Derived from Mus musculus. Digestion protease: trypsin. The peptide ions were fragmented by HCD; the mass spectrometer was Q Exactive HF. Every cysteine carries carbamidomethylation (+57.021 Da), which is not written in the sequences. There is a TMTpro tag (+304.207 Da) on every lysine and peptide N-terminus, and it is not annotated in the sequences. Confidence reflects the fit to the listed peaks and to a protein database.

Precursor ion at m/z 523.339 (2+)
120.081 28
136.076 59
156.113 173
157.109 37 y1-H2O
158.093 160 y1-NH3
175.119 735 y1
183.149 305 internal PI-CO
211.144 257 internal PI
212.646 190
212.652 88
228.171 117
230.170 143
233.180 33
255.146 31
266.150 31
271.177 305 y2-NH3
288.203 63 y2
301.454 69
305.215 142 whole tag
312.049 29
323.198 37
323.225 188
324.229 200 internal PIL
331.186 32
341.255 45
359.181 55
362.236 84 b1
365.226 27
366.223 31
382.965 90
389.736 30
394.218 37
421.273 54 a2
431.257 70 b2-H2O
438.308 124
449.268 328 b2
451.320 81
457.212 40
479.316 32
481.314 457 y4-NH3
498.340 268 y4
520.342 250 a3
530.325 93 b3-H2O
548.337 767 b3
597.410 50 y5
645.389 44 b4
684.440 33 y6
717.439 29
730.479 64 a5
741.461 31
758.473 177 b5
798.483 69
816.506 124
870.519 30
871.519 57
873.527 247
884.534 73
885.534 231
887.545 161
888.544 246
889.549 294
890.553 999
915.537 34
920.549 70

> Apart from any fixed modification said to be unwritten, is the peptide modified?
No reportable modification.

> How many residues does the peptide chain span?
7 residues long.

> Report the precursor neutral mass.
1044.663 Da. Working: subtract the proton mass 1.00728 from the m/z, then multiply by 2.

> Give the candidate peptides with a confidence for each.
GSVPILR
Probability: 99%
Alternatives: none close

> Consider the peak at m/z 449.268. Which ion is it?
The ion observed at m/z 449.268 is b2. It represents the first 2 residues (GS), charge 1+.

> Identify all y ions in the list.
y1, y2, y4, y5 and y6.